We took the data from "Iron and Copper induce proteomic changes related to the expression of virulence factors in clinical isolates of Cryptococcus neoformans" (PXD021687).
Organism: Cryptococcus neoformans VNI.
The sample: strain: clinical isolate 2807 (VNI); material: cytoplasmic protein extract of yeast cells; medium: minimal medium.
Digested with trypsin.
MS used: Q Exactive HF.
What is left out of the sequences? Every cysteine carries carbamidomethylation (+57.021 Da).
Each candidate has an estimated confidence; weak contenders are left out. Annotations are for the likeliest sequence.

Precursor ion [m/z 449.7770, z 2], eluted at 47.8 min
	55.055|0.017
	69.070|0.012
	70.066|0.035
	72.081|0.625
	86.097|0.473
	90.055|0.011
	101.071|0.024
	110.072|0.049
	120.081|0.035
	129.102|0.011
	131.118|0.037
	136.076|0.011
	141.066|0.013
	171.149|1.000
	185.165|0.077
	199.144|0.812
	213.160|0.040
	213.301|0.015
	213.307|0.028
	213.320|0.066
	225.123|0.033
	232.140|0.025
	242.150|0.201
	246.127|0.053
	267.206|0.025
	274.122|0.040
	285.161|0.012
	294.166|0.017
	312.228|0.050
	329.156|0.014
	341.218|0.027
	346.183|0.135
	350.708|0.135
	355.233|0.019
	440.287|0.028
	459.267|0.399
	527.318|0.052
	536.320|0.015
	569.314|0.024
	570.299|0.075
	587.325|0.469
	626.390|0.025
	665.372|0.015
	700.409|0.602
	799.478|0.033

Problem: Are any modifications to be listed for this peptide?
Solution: No, there is none to report.

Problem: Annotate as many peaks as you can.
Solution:
| m/z | ion |
|---|---|
| 72.081 | V immonium |
| 86.097 | L/I immonium |
| 101.071 | Q immonium |
| 171.149 | a2 |
| 185.165 | internal VI-CO |
| 199.144 | b2 |
| 213.160 | internal VI |
| 232.140 | y2 |
| 242.150 | internal IQ |
| 294.166 | y5^2+ |
| 312.228 | b3 |
| 329.156 | y3-NH3 |
| 341.218 | internal VIQ |
| 346.183 | y3 |
| 350.708 | y6^2+ |
| 355.233 | internal IQL |
| 440.287 | b4 |
| 459.267 | y4 |
| 570.299 | y5-NH3 |
| 587.325 | y5 |
| 700.409 | y6 |
| 799.478 | y7 |

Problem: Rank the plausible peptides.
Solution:
* VVIQLNGR	very strong, 99%

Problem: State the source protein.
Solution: Small subunit ribosomal protein S22-A (CNAG_01951, J9VXK6), residues 61 to 68.

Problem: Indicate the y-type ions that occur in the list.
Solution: y2, y3, y4, y5, y6 and y7.

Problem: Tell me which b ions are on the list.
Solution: b2, b3 and b4.